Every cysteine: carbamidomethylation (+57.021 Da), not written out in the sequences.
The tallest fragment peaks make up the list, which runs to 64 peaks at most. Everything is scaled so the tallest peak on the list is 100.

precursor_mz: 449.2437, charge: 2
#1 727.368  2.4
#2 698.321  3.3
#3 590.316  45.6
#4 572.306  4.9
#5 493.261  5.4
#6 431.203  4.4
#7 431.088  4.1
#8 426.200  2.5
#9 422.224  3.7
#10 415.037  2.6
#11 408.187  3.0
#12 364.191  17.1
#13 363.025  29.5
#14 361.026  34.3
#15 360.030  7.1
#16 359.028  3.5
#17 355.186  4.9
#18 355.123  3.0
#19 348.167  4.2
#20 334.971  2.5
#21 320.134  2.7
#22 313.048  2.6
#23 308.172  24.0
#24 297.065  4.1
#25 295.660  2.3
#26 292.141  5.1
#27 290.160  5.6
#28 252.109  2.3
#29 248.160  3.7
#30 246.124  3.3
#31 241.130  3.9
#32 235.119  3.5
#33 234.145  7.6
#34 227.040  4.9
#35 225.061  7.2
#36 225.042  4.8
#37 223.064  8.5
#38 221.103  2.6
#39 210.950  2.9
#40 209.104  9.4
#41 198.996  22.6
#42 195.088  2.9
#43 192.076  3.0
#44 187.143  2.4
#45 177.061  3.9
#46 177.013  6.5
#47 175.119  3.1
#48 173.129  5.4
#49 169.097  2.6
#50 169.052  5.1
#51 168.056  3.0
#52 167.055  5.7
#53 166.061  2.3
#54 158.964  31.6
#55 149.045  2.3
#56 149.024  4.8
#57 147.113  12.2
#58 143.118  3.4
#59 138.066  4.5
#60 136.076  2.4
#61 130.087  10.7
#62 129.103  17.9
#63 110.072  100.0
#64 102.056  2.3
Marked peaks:
  147.113 y1 +K
  234.145 y2 +S
  422.224 y4 +ST
  493.261 y5 +A
  590.316 y6 +P
  295.660 y6^2
  727.368 y7 +H
  364.191 y7^2
  308.172 b2 +K[Acetyl]H
  129.103 y1-H2O
  130.087 y1-NH3
  572.306 y6-H2O
  355.186 y7-H2O^2
  290.160 b2-H2O
  143.118 a1
  169.097 internal PA
  235.119 internal HP
  110.072 Imm-H
Sequence: K[Acetyl]HPASTSK
Assignment confidence: 0.95
Not ruled out: none
Mods: acetylation on K1
Precursor mass error: +1.4 ppm
Intensity explained: 49%
Bond coverage: 6 of 7
Precursor neutral mass: 896.473 Da

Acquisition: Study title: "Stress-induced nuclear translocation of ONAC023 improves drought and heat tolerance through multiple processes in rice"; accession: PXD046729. organism=Oryza sativa. Conditions of this sample: strain: Zhonghua 11 (japonica); material: seedlings; extract: anti-FLAG immunoprecipitation, in-gel trypsin digest. Mass spectrometer used: LTQ Orbitrap Velos.